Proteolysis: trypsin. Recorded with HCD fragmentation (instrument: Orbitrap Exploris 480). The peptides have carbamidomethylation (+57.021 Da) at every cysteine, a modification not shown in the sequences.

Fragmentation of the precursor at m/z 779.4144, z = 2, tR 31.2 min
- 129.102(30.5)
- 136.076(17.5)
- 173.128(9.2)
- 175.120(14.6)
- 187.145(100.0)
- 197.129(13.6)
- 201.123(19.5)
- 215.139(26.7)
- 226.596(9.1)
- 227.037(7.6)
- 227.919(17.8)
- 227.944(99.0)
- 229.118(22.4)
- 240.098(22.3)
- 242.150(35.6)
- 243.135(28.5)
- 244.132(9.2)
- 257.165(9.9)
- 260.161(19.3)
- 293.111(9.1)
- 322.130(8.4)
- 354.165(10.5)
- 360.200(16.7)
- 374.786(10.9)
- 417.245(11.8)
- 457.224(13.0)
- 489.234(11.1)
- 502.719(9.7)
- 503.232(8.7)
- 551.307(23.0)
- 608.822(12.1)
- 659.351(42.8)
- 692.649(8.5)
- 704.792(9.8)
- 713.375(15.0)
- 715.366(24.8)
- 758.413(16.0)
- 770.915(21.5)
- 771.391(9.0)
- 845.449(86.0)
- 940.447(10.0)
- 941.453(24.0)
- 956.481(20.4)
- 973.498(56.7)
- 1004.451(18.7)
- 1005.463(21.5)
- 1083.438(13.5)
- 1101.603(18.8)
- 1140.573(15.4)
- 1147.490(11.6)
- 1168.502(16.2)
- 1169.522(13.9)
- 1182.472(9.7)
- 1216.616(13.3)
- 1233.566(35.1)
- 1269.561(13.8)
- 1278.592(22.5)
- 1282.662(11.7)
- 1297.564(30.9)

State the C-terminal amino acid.
Arginine, symbol R.

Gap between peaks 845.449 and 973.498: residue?
The two peaks differ by 128.049; this matches glutamine (Q), residue mass 128.059.

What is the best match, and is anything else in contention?
1. IDLDKQSVGIEGGAR [almost certain]

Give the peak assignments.
y(1) 175.120, a(2) 201.123, b(2) 229.118, y(4) 360.200, b(4) 457.224, y(5) 489.234, y(11)++ 551.307, y(12)++ 608.822, y(7) 659.351, b(6) 713.375, y(8) 758.413, prec-NH3++ 770.915, y(9) 845.449, y(10)-NH3 956.481, y(10) 973.498, y(11) 1101.603, y(12) 1216.616

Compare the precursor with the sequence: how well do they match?
m/z (calc) = 779.4152; error = -1.0 ppm.

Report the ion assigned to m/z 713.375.
The identity of the m/z 713.375 peak is b(6): the first 6 residues (IDLDKQ), charge 1+.

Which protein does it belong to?
Long-chain-fatty-acid--CoA ligase (Acsl5, A0AAX6SIW0, Heterocephalus glaber), residues 83 to 97; number of other genes with the same peptide: 1.